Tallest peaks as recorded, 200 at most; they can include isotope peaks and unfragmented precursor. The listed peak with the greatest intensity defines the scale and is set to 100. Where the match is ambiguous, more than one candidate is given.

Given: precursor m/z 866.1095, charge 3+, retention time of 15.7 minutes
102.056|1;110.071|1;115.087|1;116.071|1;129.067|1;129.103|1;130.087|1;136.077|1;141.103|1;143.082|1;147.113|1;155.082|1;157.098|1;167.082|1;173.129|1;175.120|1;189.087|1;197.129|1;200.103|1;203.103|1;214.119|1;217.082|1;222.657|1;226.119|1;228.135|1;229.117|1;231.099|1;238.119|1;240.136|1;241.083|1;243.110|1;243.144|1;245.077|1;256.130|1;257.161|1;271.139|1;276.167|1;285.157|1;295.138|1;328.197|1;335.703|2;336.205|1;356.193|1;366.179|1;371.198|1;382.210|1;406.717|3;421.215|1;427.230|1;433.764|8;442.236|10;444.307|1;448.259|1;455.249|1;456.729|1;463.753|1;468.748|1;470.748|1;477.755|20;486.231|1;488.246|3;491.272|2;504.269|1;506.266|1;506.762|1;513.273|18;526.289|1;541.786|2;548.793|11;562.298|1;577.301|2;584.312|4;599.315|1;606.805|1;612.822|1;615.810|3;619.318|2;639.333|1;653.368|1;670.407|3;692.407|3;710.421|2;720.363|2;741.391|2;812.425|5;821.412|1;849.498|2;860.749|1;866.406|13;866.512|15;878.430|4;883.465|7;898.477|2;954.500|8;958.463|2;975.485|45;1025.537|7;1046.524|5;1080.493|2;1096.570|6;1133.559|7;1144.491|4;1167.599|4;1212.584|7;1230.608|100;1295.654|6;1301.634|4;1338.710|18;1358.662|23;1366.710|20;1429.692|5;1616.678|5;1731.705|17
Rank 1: LREAEAAAAAAAAAGAPSAPGTTGASQTR
P(correct): 99%
Molecular formula: C106H178N36O40; Monoisotopic mass: 2595.3001 Da; Precursor mass error: +2.5 ppm; Intensity explained: 79%; Backbone bonds with an ion: 21 of 28; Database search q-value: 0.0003
Matched peaks: Imm-E 102.056, int AA-CO 115.087, int AG 129.067, int AA 143.082, int PG 155.082, y1+ 175.120, int AAG 200.103, int TT 203.103, int AAA 214.119, int GAP 226.119, int APS-H2O 238.119, int APS 256.130, int AAAG 271.139, y2+ 276.167, int AAAA 285.157, b7++ 371.198, b3-NH3+ 382.210, b8++ 406.717, b9++ 442.236, b10-H2O++ 468.748, b10++ 477.755, int REAE 486.231, y10++ 488.246, b11-H2O++ 504.269, b11++ 513.273, b12++ 548.793, y5+ 562.298, b13++ 584.312, b5+ 599.315, y13-H2O++ 606.805, y13++ 615.810, y6+ 619.318, b15-H2O++ 639.333, y7+ 720.363, b7+ 741.391, b8+ 812.425, y8+ 821.412, y9+ 878.430, b9+ 883.465, b10+ 954.500, y10-NH3+ 958.463, y10+ 975.485, b11+ 1025.537, y11+ 1046.524, b12+ 1096.570, y12+ 1133.559, b13+ 1167.599, y13-H2O+ 1212.584, y13+ 1230.608, y14+ 1301.634, a16+ 1338.710, y15+ 1358.662, b16+ 1366.710, y16+ 1429.692

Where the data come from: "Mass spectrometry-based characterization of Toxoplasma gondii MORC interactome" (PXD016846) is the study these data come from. Organisms in this study: Toxoplasma gondii RH and Toxoplasma gondii PRU. The study asks which proteins bind the Toxoplasma gondii MORC protein, a transcriptional repressor of sexual commitment. HA-Flag-tagged MORC was affinity purified from tachyzoites of two strains (RH and Pru, both lacking ku80), and the co-purified proteins were separated by gel and identified by tandem mass spectrometry. Digested with trypsin.